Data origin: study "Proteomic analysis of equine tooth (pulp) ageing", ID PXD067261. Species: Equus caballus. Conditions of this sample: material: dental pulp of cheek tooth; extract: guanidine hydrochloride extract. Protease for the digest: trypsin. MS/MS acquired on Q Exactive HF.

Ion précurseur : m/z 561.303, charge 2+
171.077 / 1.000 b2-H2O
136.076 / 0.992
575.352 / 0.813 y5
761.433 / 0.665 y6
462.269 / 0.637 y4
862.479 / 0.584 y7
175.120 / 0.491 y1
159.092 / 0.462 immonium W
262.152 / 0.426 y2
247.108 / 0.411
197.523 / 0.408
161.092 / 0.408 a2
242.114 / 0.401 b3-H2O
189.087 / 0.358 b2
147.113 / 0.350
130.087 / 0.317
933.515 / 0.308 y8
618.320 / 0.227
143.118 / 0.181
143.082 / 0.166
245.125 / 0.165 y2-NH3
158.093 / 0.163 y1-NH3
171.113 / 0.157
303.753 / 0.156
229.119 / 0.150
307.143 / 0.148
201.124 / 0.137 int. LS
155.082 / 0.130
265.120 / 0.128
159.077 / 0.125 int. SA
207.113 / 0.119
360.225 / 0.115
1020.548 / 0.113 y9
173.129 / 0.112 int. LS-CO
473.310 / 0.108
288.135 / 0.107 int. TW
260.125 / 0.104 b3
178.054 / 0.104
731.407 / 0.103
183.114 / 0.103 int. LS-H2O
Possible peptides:
1. TSATWLSLSR (99%)
Mods: none; Chemical formula: C49H80N14O16; Calculated mass: 1120.5877 Da; Bond coverage: 8 of 9; Species: Equus caballus; Order taken from the database: S7-L8